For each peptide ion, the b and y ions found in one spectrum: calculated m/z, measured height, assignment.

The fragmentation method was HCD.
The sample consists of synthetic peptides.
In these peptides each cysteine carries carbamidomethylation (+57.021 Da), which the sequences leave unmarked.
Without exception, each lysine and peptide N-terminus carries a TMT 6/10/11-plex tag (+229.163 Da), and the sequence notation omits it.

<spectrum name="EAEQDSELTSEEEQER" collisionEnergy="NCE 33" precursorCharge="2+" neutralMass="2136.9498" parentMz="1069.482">
<peak_mz>175.12 304.16 359.21 430.25 432.22 559.29 561.26 687.35 690.31 802.38 819.35 889.41 906.38 1007.43 1018.45 1120.51 1131.54 1232.58 1249.55 1319.62 1336.59 1448.66 1451.61 1577.70 1579.67 1706.74 1779.75</peak_mz>
<RelativeIntensity>41 5 55 27 28 50 29 23 25 100 7 10 19 21 36 21 26 14 5 5 58 8 9 4 5 4 6</RelativeIntensity>
<ann>"y1" "y2" "b1" "b2" "y3" "b3" "y4" "b4" "y5" "b5" "y6" "b6" "y7" "y8" "b7" "y9" "b8" "b9" "y10" "b10" "y11" "b11" "y12" "b12" "y13" "b13" "y15"</ann>
</spectrum>

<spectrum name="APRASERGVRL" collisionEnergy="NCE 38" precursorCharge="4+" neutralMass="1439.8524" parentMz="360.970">
<peak_mz>132.10 277.68 288.20 300.70 301.21 313.20 333.20 352.20 365.22 380.89 387.27 408.74 421.24 444.26 444.29 527.80 577.34</peak_mz>
<RelativeIntensity>4 17 10 9 100 8 27 26 6 10 7 13 16 8 23 2 5</RelativeIntensity>
<ann>"y1" "b3++" "y2" "y5++" "b1" "b4++" "b7+++" "b8+++" "y6++" "y10+++" "y3" "y7++" "b6++" "y8++" "y4" "b8++" "b9++"</ann>
</spectrum>

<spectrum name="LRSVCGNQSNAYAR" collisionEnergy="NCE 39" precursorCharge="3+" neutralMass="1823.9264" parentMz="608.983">
<peak_mz>175.12 246.16 250.18 293.70 343.25 409.22 423.25 451.76 480.26 508.78 572.81 594.30 616.32 673.35 681.33 708.86 741.85 790.40 809.39 825.91 902.51 923.43 980.45 1016.55 1140.49 1326.59</peak_mz>
<RelativeIntensity>100 21 20 13 5 15 12 9 27 36 50 43 40 91 63 73 8 19 18 28 9 8 14 10 9 4</RelativeIntensity>
<ann>"y1" "y2" "b2++" "b3++" "b1" "y3" "b5++" "b6++" "y4" "b7++" "b8++" "y5" "b9++" "b10++" "y6" "b11++" "y13++" "b12++" "y7" "b13++" "b6" "y8" "y9" "b7" "y10" "y12"</ann>
</spectrum>

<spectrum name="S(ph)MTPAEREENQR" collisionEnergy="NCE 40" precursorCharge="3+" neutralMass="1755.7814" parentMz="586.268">
<peak_mz>175.12 303.18 397.17 416.21 417.22 546.26 564.77 615.30 629.26 675.31 680.82 797.35</peak_mz>
<RelativeIntensity>100 16 21 55 39 25 61 19 8 48 27 12</RelativeIntensity>
<ann>"y1" "y2" "b1" "y6++" "y3" "y4" "y9++" "y10++" "b3" "y5" "y11++" "b5"</ann>
</spectrum>

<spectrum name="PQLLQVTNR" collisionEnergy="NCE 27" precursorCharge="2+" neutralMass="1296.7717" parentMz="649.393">
<peak_mz>175.12 289.16 390.21 455.28 489.28 568.37 617.34 681.45 730.42 809.51 843.50 908.58 1009.62 1123.67</peak_mz>
<RelativeIntensity>100 11 22 38 18 56 38 59 41 53 18 59 19 23</RelativeIntensity>
<ann>"y1" "y2" "y3" "b2" "y4" "b3" "y5" "b4" "y6" "b5" "y7" "b6" "b7" "b8"</ann>
</spectrum>

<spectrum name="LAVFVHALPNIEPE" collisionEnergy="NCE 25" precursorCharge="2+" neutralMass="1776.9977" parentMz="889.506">
<peak_mz>148.06 245.11 343.25 374.16 414.29 484.30 513.36 540.84 589.37 646.39 660.43 698.34 702.93 759.50 767.45 811.42 815.98 896.56 967.59 1080.68 1533.90</peak_mz>
<RelativeIntensity>2 23 2 3 1 11 2 16 1 12 3 24 25 7 100 3 3 6 9 25 2</RelativeIntensity>
<ann>"y1" "y2" "b1" "y3" "b2" "b7++" "b3" "b8++" "b9++" "b10++" "b4" "y6" "b11++" "b5" "b12++" "y7" "b13++" "b6" "b7" "b8" "b12"</ann>
</spectrum>

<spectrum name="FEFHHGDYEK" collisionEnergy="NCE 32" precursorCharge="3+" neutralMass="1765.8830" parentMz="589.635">
<peak_mz>376.28 377.24 395.71 464.24 489.25 492.75 505.32 506.28 550.26 631.31 631.79 653.35 668.38 696.31 783.41 790.41 840.43 977.49</peak_mz>
<RelativeIntensity>34 4 6 18 95 17 16 25 32 6 9 44 40 6 27 97 100 9</RelativeIntensity>
<ann>"y1" "b1" "b4++" "b5++" "y6++" "b6++" "y2" "b2" "b7++" "y8++" "b8++" "b3" "y3" "b9++" "y4" "b4" "y5" "y6"</ann>
</spectrum>